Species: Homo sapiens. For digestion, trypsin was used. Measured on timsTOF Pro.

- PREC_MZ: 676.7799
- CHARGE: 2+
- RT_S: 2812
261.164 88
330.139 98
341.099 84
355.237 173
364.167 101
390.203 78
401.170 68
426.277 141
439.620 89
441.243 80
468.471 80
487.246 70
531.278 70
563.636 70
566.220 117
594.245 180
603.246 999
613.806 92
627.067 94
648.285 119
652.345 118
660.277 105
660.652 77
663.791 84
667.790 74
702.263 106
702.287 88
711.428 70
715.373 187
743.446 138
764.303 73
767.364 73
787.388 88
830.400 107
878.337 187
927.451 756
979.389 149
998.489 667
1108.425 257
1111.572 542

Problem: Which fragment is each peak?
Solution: 390.203 y3 +ENK, 648.285 y5 +EE, 878.337 y7 +DD, 979.389 y8 +T, 1108.425 y9 +E, 603.246 y10++ +P, 594.245 y10-H2O++

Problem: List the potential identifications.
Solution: FPETDDEEENK
Estimated confidence: 99%

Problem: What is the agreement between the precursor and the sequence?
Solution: The expected m/z is 676.7781, making the error +2.7 ppm.